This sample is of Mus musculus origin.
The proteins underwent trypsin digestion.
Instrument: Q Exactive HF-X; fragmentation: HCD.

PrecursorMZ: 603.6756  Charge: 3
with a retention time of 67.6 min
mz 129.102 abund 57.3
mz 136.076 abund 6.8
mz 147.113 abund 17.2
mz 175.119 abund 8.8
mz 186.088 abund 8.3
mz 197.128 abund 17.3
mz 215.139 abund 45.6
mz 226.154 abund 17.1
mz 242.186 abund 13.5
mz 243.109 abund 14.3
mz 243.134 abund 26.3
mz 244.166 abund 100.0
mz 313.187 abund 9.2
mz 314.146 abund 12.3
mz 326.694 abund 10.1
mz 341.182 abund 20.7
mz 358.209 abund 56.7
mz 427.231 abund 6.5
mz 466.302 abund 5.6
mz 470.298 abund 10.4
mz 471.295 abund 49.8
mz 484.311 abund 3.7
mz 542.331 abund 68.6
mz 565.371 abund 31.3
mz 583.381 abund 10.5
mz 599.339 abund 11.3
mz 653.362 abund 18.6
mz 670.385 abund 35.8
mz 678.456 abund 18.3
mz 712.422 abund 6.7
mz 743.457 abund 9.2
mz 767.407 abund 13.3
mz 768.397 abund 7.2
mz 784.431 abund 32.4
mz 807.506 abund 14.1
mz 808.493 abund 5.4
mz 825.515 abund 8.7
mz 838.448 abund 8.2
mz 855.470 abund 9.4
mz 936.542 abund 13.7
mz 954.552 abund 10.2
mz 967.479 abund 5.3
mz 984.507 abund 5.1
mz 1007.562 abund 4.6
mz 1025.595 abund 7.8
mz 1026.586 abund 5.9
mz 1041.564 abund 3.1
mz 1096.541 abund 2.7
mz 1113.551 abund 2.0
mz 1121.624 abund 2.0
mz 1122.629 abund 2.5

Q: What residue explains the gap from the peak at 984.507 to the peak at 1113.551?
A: It works out to 129.044, which fits glutamate (E) (residue mass 129.043).

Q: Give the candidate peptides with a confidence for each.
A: ELIKVLEEANQAINPK - 99%

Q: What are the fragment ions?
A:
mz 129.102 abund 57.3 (y1-H2O+)
mz 136.076 abund 6.8 (n/a)
mz 147.113 abund 17.2 (y1+)
mz 175.119 abund 8.8 (n/a)
mz 186.088 abund 8.3 (AN internal)
mz 197.128 abund 17.3 (n/a)
mz 215.139 abund 45.6 (a2+)
mz 226.154 abund 17.1 (y2-H2O+)
mz 242.186 abund 13.5 (IK internal)
mz 243.109 abund 14.3 (NQ internal)
mz 243.134 abund 26.3 (b2+)
mz 244.166 abund 100.0 (y2+)
mz 313.187 abund 9.2 (QAI internal)
mz 314.146 abund 12.3 (ANQ internal)
mz 326.694 abund 10.1 (n/a)
mz 341.182 abund 20.7 (y3-NH3+)
mz 358.209 abund 56.7 (y3+)
mz 427.231 abund 6.5 (NQAI internal)
mz 466.302 abund 5.6 (b4-H2O+)
mz 470.298 abund 10.4 (KVLE internal)
mz 471.295 abund 49.8 (y4+)
mz 484.311 abund 3.7 (b4+)
mz 542.331 abund 68.6 (y5+)
mz 565.371 abund 31.3 (b5-H2O+)
mz 583.381 abund 10.5 (b5+)
mz 599.339 abund 11.3 (n/a)
mz 653.362 abund 18.6 (y6-NH3+)
mz 670.385 abund 35.8 (y6+)
mz 678.456 abund 18.3 (b6-H2O+)
mz 712.422 abund 6.7 (n/a)
mz 743.457 abund 9.2 (n/a)
mz 767.407 abund 13.3 (y7-NH3+)
mz 768.397 abund 7.2 (n/a)
mz 784.431 abund 32.4 (y7+)
mz 807.506 abund 14.1 (b7-H2O+)
mz 808.493 abund 5.4 (n/a)
mz 825.515 abund 8.7 (b7+)
mz 838.448 abund 8.2 (y8-NH3+)
mz 855.470 abund 9.4 (y8+)
mz 936.542 abund 13.7 (b8-H2O+)
mz 954.552 abund 10.2 (b8+)
mz 967.479 abund 5.3 (y9-NH3+)
mz 984.507 abund 5.1 (y9+)
mz 1007.562 abund 4.6 (n/a)
mz 1025.595 abund 7.8 (b9+)
mz 1026.586 abund 5.9 (n/a)
mz 1041.564 abund 3.1 (n/a)
mz 1096.541 abund 2.7 (y10-NH3+)
mz 1113.551 abund 2.0 (y10+)
mz 1121.624 abund 2.0 (b10-H2O+)
mz 1122.629 abund 2.5 (b10-H2O+ iso1)

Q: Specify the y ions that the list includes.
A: y1, y2, y3, y4, y5, y6, y7, y8, y9 and y10.

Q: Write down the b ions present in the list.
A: b2, b4, b5, b7, b8 and b9.

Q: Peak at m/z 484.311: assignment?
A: m/z 484.311 is assigned as b4+, that is, the first 4 residues (ELIK), charge 1+.

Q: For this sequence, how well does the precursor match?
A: Error +0.3 ppm vs. calculated m/z 603.6754.